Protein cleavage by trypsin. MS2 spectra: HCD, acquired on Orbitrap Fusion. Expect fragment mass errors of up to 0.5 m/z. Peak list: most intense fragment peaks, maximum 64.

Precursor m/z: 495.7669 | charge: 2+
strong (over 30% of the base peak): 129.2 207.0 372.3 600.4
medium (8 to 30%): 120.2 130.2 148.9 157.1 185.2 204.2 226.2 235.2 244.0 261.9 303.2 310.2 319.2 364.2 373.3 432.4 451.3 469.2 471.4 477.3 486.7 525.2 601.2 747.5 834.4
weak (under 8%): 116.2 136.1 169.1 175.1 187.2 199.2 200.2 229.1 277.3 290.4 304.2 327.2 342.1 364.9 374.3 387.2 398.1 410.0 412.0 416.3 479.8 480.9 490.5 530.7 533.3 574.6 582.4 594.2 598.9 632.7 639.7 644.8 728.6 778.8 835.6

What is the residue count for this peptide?
Peptide length = 10 residues.

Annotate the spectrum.
204.2 (y2+ +GK), 372.3 (y4+ +PA), 471.4 (y5+ +V), 600.4 (y6+ +E), 747.5 (y7+ +F), 834.4 (y8+ +S), 157.1 (b2+ +GV), 582.4 (y6-H2O+), 226.2 (b3-H2O+), 129.2 (a2+), 486.7 (precursor-H2O++), 120.2 (immonium F), 373.3 (y4+ isotope), 601.2 (y6+ isotope), 835.6 (y8+ isotope)

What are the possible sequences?
GVSFEVPAGK - 99%

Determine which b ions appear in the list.
b2.

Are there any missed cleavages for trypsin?
No site was missed.